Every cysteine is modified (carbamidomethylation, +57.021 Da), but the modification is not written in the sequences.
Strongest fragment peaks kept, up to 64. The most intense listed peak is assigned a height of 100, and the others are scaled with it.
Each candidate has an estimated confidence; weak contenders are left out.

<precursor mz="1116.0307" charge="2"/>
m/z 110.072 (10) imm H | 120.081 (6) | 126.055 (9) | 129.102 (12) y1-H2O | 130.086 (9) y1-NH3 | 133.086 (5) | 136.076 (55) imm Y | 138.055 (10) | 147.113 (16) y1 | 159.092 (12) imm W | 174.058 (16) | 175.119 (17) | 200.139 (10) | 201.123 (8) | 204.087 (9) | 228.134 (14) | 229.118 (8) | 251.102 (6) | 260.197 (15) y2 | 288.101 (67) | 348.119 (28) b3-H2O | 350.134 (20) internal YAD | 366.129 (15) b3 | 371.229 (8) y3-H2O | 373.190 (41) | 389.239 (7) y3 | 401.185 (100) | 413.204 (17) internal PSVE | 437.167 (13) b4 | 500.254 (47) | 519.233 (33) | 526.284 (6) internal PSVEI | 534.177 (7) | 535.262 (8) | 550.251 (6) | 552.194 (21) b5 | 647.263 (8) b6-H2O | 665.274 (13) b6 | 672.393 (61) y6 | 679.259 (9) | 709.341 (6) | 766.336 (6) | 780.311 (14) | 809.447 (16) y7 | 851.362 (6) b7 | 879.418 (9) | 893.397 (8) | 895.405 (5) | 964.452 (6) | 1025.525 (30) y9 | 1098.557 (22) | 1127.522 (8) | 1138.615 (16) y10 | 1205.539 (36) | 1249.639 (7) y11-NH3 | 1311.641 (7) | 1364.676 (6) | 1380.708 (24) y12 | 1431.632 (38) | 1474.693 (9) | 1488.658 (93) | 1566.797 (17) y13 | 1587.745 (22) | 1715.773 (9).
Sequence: DSYADLWNQISEHPSVEIK [0.99]
PTMs: none
Calculated mass: 2230.0542 Da
Precursor mass error: -3.3 ppm
Bond coverage: 12 of 18

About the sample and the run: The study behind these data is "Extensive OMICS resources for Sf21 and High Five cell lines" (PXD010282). The study covers Spodoptera frugiperda and Trichoplusia ni. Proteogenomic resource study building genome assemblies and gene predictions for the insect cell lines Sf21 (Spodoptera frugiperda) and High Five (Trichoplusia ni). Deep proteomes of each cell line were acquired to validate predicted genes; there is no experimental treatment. Conditions of this sample: strain: Sf21; material: cells; extract: tryptic peptides, high pH reversed-phase prefractionated; method: MaxQuant Andromeda peak list, HCD FTMS. The protease here was trypsin. Note that fragments of known charge are reported as if singly charged.